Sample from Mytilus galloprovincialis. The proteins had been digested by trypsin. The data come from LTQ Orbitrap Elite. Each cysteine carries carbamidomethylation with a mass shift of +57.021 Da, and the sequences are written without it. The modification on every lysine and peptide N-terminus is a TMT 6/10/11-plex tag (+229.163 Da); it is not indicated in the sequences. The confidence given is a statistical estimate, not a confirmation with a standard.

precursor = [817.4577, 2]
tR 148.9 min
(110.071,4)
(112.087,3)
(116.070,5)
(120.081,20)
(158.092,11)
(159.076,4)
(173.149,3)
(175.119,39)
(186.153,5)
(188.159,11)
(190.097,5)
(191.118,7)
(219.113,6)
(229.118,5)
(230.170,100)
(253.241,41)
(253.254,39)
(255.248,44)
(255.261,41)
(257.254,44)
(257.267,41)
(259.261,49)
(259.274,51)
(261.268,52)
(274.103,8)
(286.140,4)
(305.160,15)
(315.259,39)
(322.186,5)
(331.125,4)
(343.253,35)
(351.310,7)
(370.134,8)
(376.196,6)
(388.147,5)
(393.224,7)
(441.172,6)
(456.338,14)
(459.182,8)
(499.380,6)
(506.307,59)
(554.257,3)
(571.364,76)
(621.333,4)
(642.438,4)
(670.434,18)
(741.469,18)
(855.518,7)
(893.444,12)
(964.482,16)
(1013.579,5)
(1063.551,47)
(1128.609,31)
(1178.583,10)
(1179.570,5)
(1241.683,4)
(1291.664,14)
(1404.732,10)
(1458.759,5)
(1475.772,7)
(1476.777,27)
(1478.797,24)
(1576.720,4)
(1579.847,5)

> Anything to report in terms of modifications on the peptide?
No.

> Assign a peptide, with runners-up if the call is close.
LLDVAGGTGDIAFR [99%]

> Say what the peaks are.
[(112.09, "immonium R-NH3"), (120.08, "immonium F"), (158.09, "y1-NH3"), (159.08, "internal-GT"), (175.12, "y1"), (191.12, "internal-AF-CO"), (219.11, "internal-AF"), (229.12, "internal-LD"), (230.17, "intact tag"), (274.10, "internal-TGD"), (286.14, "internal-DVA"), (305.16, "y2-NH3"), (315.26, "a1"), (322.19, "y2"), (331.13, "internal-GTGD"), (343.25, "b1"), (376.20, "y3-NH3"), (393.22, "y3"), (456.34, "b2"), (506.31, "y4"), (571.36, "b3"), (621.33, "y5"), (642.44, "a4"), (670.43, "b4"), (741.47, "b5"), (855.52, "b7"), (893.44, "y9"), (964.48, "y10"), (1013.58, "b9"), (1063.55, "y11"), (1128.61, "b10"), (1178.58, "y12"), (1241.68, "b11"), (1291.66, "y13")]

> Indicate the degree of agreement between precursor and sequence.
A theoretical m/z of 817.4592 puts the error at -1.8 ppm.

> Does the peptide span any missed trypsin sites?
No.